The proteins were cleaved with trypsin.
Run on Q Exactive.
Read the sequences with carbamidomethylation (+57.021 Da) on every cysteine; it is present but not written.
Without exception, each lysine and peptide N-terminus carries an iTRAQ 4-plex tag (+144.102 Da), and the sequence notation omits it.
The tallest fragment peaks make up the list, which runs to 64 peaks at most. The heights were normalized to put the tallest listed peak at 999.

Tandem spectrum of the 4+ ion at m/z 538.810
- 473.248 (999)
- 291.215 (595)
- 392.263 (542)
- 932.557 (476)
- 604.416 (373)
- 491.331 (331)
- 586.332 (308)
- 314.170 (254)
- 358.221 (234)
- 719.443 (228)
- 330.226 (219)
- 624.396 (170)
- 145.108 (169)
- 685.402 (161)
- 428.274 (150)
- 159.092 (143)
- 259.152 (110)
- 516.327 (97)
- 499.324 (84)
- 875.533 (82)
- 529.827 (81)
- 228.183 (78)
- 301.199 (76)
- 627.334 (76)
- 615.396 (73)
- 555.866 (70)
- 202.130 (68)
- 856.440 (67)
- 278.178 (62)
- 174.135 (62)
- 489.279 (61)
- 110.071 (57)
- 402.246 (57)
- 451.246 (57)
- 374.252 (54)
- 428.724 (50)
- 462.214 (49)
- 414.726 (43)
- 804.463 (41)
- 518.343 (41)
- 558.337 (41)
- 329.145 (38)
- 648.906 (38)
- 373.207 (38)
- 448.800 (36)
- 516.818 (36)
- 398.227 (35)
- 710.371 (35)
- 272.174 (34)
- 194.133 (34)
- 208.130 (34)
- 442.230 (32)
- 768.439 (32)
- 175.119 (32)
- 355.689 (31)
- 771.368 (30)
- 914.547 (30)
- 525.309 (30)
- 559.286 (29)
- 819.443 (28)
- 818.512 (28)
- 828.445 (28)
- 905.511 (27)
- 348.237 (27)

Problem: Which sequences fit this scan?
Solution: RNPDTQWITKPVHK (90%)

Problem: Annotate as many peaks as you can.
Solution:
ion	m/z
y1	291.215
b4^2	314.170
y4	624.396
cleaved tag	145.108
y2	428.274
imm. W	159.092
y6^2	499.324
b4	627.334
y7^2	555.866
b6	856.440
imm. H	110.071
b6^2	428.724
y8^2	648.906
y5^2	448.800
b2-NH3	398.227
b5-H2O	710.371
b2^2	208.130
b5-H2O^2	355.689
a6	828.445

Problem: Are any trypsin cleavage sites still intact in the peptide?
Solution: 1; cleavage was missed after R1.

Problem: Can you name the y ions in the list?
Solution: y1, y2, y4, y5, y6, y7 and y8.

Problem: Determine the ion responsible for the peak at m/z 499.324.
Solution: That peak, m/z 499.324, is y6^2: the last 6 residues (TKPVHK), charge 2+.

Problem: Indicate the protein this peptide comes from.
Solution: Large ribosomal subunit protein eL15 (Rpl15, Q9CZM2), residues 144 to 157.